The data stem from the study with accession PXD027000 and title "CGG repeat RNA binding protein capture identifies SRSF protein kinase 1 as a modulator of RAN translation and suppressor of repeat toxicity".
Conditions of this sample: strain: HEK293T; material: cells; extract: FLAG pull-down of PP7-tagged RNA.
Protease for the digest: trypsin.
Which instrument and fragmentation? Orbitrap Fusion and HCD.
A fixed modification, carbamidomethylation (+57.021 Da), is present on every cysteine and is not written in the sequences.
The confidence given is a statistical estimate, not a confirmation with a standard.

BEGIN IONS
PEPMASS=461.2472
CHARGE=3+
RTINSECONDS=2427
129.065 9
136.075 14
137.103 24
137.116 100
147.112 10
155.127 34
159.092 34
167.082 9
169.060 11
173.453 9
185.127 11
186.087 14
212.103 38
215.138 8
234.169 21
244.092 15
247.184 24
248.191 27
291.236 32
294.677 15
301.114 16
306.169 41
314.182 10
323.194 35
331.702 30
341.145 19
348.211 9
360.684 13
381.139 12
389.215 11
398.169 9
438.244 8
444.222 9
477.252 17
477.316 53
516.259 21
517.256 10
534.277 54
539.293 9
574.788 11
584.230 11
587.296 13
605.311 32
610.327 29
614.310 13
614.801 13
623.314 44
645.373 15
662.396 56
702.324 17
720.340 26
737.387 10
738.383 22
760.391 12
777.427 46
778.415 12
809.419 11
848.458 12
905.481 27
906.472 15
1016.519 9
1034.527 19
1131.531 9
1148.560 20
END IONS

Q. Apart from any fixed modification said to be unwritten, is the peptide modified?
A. Yes. On the peptide: a heavy SILAC label on K1, a heavy SILAC label on K11 and a heavy SILAC label on K12.

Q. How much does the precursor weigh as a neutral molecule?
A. (m/z − 1.00728) × 3 = 1380.720 Da.

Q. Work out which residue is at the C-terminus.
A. That is lysine (K).

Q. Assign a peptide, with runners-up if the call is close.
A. K[+8.0142]PNEGADGQWK[+8.0142]K[+8.0142] (very high)

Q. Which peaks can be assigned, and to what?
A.
129.065: int. GA
137.116: y1-18
155.127: y1
159.092: immonium W
186.087: int. GQ
212.103: int. PN
234.169: b2
244.092: int. NE
291.236: y2
294.677: y4-17^2
301.114: int. NEG
323.194: int. WK[+8.0142]
331.702: y5^2
341.145: int. PNE
348.211: b3
389.215: y6^2
398.169: int. PNEG
477.252: b4
477.316: y3
517.256: b5-17
534.277: b5
574.788: y10^2
584.230: int. PNEGAD
605.311: b6
614.310: b11^2
614.801: y11-17^2
623.314: y11^2
645.373: y5-17
662.396: y5
702.324: b7-18
720.340: b7
760.391: y6-17
777.427: y6
848.458: y7
905.481: y8
1016.519: y9-18
1034.527: y9
1131.531: y10-17
1148.560: y10

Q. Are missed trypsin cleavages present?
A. Missed cleavages: none.

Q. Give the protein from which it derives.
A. SERPINE1 mRNA-binding protein 1 (SERBP1, Q8NC51), residues 310 to 321.

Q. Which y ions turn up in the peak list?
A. y1, y2, y3, y5, y6, y7, y8, y9, y10 and y11.

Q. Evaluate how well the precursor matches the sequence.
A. A theoretical m/z of 461.2477 puts the error at -1.0 ppm.